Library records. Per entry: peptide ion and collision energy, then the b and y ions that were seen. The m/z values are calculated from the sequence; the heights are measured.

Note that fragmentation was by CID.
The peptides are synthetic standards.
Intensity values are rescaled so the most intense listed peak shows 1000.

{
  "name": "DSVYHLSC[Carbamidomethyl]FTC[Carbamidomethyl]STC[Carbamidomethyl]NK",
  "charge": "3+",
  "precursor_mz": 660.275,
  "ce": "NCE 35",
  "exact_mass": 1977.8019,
  "ms2": [[1210.520,98,"b10"],[1109.472,180,"b9"],[1017.413,98,"y8"],[962.404,164,"b8"],[932.395,16,"y15²⁺"],[916.855,148,"b15²⁺"],[888.879,246,"y14²⁺"],[870.344,328,"y7"],[859.834,115,"b14²⁺"],[839.345,246,"y13²⁺"],[802.373,148,"b7"],[779.819,82,"b13²⁺"],[769.297,803,"y6"],[757.813,49,"y12²⁺"],[729.295,197,"b12²⁺"],[715.341,82,"b6"],[689.283,66,"y11²⁺"],[685.779,344,"b11²⁺"],[632.741,229,"y10²⁺"],[609.266,639,"y5"],[605.763,1000,"b10²⁺"],[602.257,131,"b5"],[589.225,312,"y9²⁺"],[555.240,361,"b9²⁺"],[522.234,246,"y4"],[509.210,213,"y8²⁺"],[481.705,66,"b8²⁺"],[465.198,33,"b4"],[435.676,197,"y7²⁺"],[421.186,148,"y3"],[401.690,49,"b7²⁺"],[385.152,131,"y6²⁺"],[358.174,16,"b6²⁺"],[302.135,33,"b3"],[261.621,33,"y4²⁺"],[261.156,82,"y2"],[203.066,33,"b2"]]
}

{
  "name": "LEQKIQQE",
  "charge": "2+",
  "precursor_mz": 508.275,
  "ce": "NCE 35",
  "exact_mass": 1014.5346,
  "ms2": [[902.458,30,"y7"],[868.489,230,"b7"],[773.415,910,"y6"],[740.430,500,"b6"],[645.357,220,"y5"],[612.372,200,"b5"],[517.262,50,"y4"],[499.287,1000,"b4"],[451.733,90,"y7²⁺"],[434.748,310,"b7²⁺"],[404.178,140,"y3"],[387.211,210,"y6²⁺"],[371.193,170,"b3"],[276.119,260,"y2"],[243.134,520,"b2"],[148.060,40,"y1"]]
}

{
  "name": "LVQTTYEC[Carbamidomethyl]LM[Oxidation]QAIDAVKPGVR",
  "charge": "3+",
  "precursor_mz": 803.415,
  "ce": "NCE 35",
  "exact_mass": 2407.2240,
  "ms2": [[1148.077,20,"y20²⁺"],[1098.543,540,"y19²⁺"],[1068.029,10,"b19²⁺"],[1039.518,10,"b18²⁺"],[1034.514,740,"y18²⁺"],[1025.610,40,"y10"],[995.450,20,"b8"],[990.992,10,"b17²⁺"],[983.990,450,"y17²⁺"],[954.573,20,"y9"],[933.466,1000,"y16²⁺"],[851.934,550,"y15²⁺"],[841.489,30,"y8"],[835.420,30,"b7"],[787.413,310,"y14²⁺"],[726.462,550,"y7"],[707.398,90,"y13²⁺"],[706.377,60,"b6"],[655.425,30,"y6"],[650.856,30,"y12²⁺"],[577.338,30,"y11²⁺"],[556.357,40,"y5"],[543.314,60,"b5"],[513.309,20,"y10²⁺"],[477.790,20,"y9²⁺"],[442.266,30,"b4"],[428.262,50,"y4"],[421.248,40,"y8²⁺"],[363.735,20,"y7²⁺"],[341.218,60,"b3"]]
}